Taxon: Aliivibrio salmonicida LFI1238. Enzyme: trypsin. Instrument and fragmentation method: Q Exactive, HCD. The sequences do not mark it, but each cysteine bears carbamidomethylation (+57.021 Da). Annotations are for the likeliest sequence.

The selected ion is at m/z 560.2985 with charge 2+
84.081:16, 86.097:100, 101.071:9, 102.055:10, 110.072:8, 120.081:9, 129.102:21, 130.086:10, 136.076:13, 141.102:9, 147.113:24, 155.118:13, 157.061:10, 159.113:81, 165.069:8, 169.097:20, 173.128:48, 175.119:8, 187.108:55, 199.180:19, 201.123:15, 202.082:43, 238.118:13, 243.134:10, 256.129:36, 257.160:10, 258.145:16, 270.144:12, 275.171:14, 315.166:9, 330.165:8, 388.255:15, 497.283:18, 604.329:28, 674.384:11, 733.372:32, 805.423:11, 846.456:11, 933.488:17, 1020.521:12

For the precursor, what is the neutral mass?
Multiplying (m/z − 1.00728) by 2 gives a neutral mass of 1118.582 Da.

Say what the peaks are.
immonium K-NH3 84.081; immonium L/I 86.097; immonium Q 101.071; immonium E 102.055; y1-H2O 129.102; y1-NH3 130.086; y1 147.113; a2 159.113; b2-H2O 169.097; int(SL-CO) 173.128; b2 187.108; int(SL) 201.123; int(LE) 243.134; b3-H2O 256.129; y2-H2O 257.160; y2-NH3 258.145; y2 275.171; int(SLE) 330.165; y3 388.255; y5 604.329; y6 733.372; y7 846.456; y8 933.488; y9 1020.521

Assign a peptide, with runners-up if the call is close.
{"VSSLESELQK": "very strong"}

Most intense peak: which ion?
The peak at m/z 86.097 is assigned to immonium L/I, which represents the immonium ion of leucine or isoleucine.

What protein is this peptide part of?
Cell wall lytic enzyme (VSAL_I1622, B6EMC4), residues 46 to 55.

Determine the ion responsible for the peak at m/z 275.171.
m/z 275.171 is due to y2, that is, the last 2 residues (QK), charge 1+.

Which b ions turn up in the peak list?
b2.